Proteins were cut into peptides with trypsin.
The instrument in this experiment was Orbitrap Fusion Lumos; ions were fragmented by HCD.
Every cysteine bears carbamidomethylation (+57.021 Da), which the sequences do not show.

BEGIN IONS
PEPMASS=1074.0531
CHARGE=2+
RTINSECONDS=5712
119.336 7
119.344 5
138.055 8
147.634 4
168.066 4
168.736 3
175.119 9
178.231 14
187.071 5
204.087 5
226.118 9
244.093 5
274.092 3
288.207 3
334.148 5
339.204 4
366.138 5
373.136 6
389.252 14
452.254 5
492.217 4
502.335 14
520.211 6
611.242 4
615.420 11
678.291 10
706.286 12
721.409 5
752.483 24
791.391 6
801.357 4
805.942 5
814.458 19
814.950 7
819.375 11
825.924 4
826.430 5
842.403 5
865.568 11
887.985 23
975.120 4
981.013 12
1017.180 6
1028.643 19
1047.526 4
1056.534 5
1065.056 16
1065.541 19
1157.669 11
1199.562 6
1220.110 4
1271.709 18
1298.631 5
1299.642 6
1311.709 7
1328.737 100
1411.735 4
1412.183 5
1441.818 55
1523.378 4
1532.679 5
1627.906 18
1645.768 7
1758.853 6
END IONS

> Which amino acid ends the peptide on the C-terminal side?
Arginine, written R.

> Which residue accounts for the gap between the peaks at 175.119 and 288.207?
The distance between the peaks is 113.088, which fits the residue mass of leucine or isoleucine (L/I), 113.084.

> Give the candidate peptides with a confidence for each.
GEGEFWLGNEYLHLLTLR (0.99)

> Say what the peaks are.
{"y11": 1328.74, "y12": 1441.82, "y6": 752.48, "y14++": 887.99, "y8": 1028.64, "prec-NH3++": 1065.54, "y13++": 814.46, "y10": 1271.71, "y13": 1627.91, "prec-H2O++": 1065.06, "y4": 502.34, "y3": 389.25, "y16++": 981.01, "b6": 706.29, "b7": 819.38, "y9": 1157.67, "y5": 615.42, "y7": 865.57, "a6": 678.29, "y1": 175.12, "b14": 1645.77, "y11-NH3": 1311.71, "b15": 1758.85, "b4": 373.14, "b5": 520.21, "y12++": 721.41, "y13-NH3++": 805.94, "b13": 1532.68, "b3": 244.09, "b2": 187.07, "b7-H2O": 801.36, "y2": 288.21}